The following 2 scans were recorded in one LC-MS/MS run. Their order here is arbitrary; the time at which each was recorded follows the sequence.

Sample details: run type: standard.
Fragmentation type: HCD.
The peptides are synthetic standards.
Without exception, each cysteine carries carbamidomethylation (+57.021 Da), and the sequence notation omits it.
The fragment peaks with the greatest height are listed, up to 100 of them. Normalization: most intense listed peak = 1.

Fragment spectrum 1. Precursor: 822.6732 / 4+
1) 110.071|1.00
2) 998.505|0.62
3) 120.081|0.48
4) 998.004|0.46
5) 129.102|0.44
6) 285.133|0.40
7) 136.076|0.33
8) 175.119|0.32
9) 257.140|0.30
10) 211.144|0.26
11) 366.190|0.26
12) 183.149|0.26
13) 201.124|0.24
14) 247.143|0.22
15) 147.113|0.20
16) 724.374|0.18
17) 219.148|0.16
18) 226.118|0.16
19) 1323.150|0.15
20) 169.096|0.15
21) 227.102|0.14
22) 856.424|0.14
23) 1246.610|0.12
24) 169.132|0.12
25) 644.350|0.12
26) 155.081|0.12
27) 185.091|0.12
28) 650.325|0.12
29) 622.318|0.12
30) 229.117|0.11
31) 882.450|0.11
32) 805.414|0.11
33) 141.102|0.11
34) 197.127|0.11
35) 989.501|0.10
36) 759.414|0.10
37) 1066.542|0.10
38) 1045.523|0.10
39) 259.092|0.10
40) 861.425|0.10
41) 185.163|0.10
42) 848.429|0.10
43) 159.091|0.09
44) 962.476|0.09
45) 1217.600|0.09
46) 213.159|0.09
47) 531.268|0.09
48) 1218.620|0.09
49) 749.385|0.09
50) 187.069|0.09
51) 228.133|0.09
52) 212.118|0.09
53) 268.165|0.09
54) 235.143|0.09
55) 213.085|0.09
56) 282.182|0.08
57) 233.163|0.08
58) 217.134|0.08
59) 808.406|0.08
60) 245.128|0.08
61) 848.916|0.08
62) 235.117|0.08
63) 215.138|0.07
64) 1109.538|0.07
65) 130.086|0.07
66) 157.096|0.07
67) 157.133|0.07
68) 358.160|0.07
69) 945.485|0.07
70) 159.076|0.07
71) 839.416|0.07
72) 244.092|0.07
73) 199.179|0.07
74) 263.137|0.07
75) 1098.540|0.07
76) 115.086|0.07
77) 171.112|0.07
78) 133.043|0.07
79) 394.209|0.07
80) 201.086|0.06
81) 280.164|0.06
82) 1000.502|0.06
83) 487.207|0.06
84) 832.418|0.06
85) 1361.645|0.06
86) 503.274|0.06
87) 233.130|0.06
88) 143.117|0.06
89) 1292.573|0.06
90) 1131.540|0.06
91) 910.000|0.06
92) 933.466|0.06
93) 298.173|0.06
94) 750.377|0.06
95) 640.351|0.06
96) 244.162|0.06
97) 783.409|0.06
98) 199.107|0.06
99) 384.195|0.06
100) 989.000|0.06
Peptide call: HFVFLPLSSGAHPSVPPRDHFTHPFFASR (almost certain)
Assignments: 175.12 [y1]; 724.37 [y6]; 861.43 [y7]; 962.48 [y8]; 1109.54 [y9]; 1246.61 [y10]; 1361.65 [y11]; 856.42 [y14^2]; 998.00 [y17^2]; 1066.54 [y18^2]; 1217.60 [y22^2]; 285.13 [b2]; 384.20 [b3]; 531.27 [b4]; 644.35 [b5]; 245.13 [y2-NH3]; 750.38 [y12-H2O^2]; 989.00 [y17-H2O^2]; 989.50 [y17-NH3^2]; 366.19 [b3-H2O]; 257.14 [a2]; 503.27 [a4]; 280.16 [internal-PLS-H2O]; 298.17 [internal-PLS]; 394.21 [internal-FVF]; 110.07 [imm(H)]; 120.08 [imm(F)]; 998.51 [y17^2 M+1]
RT: 40.8 min

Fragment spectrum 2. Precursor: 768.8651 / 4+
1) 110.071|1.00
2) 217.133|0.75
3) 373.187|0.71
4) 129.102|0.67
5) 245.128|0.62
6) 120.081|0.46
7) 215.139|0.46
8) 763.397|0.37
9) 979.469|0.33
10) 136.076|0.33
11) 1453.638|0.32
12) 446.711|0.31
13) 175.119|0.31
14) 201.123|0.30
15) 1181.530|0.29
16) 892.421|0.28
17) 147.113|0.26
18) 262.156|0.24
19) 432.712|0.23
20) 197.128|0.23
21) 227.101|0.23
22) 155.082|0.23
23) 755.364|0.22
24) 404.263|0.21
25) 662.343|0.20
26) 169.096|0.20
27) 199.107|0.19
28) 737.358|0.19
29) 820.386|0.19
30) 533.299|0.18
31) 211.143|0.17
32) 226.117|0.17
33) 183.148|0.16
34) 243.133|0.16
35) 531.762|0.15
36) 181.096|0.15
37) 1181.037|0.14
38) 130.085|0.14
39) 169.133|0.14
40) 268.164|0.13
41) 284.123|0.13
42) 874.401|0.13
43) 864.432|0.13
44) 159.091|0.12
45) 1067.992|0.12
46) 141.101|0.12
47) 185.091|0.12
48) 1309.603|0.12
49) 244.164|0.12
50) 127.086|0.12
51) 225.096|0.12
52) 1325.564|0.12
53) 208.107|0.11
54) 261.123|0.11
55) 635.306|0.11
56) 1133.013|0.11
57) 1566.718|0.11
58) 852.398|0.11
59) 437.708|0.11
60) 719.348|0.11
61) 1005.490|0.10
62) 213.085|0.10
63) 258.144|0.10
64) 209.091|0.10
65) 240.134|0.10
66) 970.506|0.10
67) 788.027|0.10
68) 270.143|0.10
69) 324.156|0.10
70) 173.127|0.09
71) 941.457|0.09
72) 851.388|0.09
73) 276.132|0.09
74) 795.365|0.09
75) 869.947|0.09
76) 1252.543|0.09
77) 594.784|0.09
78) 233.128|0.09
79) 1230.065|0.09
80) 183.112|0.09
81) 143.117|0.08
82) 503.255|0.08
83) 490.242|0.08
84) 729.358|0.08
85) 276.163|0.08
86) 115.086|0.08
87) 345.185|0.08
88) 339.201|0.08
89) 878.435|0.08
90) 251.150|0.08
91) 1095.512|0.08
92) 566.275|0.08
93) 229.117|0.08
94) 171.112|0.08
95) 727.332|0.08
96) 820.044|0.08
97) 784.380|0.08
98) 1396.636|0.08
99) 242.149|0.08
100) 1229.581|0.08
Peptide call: ELPFQPPEGSISSHLGSGASDSETEETRK (almost certain)
Assignments: 147.11 [y1]; 404.26 [y3]; 533.30 [y4]; 662.34 [y5]; 763.40 [y6]; 892.42 [y7]; 979.47 [y8]; 490.24 [y8^2]; 1181.53 [y10]; 1252.54 [y11]; 1309.60 [y12]; 1396.64 [y13]; 1453.64 [y14]; 727.33 [y14^2]; 1566.72 [y15]; 852.40 [y16^2]; 1067.99 [y21^2]; 1181.04 [y23^2]; 1229.58 [y24^2]; 820.04 [y24^3]; 243.13 [b2]; 129.10 [y1-H2O]; 130.09 [y1-NH3]; 215.14 [a2]; 240.13 [internal-GSI-H2O]; 258.14 [internal-GSI]; 284.12 [internal-PEG]; 324.16 [internal-PPE]; 373.19 [internal-PFQ]; 110.07 [imm(H)]; 120.08 [imm(F)]; 820.39 [y24^3 M+1]
RT: 36.0 min